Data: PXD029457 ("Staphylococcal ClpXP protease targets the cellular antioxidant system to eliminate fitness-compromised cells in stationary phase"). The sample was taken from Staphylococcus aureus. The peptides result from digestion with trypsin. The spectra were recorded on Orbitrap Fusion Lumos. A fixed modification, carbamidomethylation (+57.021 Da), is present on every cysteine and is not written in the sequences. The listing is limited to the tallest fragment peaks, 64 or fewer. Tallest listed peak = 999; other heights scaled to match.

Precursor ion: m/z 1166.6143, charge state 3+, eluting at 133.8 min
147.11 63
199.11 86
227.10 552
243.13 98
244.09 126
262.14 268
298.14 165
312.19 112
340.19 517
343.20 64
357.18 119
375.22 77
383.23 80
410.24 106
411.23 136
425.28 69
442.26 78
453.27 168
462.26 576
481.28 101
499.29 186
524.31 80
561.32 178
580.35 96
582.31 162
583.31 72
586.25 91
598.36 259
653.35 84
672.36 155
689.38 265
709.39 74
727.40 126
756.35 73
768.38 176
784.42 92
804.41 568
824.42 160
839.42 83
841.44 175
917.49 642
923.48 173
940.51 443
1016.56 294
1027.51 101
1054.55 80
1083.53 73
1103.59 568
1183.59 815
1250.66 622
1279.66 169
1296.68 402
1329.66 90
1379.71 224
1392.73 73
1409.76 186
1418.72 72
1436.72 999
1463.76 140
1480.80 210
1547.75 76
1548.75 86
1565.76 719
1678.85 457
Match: GVTK[+42.0106]AVENVNEIIAPEIIEGEFSVLDQVSIDK
Probability correct: 85%
PTMs: acetylation on K4
Molecular formula: C155H253N37O54
Bond coverage: 25 of 31
Order taken from the database: G1-A5, P15-I17
Ions assigned: y1 147.11, y2 262.14, y3 375.22, y4 462.26, y5 561.32, y6 689.38, y7 804.41, y8 917.49, y9 1016.56, y10 1103.59, y11 1250.66, y12 1379.71, y13 1436.72, y14 1565.76, y15 1678.85, y23^2+ 1279.66, b5 499.29, b6 598.36, b7 727.40, b8 841.44, b9 940.51, b10 1054.55, b11 1183.59, b12 1296.68, b13 1409.76, b14 1480.80, y6-17 672.36, y13-18 1418.72, y14-18 1547.75, y14-17 1548.75, b4-18 410.24, b4-17 411.23, b5-18 481.28, b6-18 580.35, b7-18 709.39, b8-17 824.42, b9-17 923.48, b13-17 1392.73, b14-17 1463.76, int(PE-28) 199.11, int(PE) 227.10, int(EI) 243.13, int(EN) 244.09, int(APE) 298.14, int(PEI) 340.19, int(TK[+42.0106]A) 343.20, int(NEI) 357.18, int(VTK[+42.0106]A) 442.26, int(PEII) 453.27, int(PEIIE) 582.31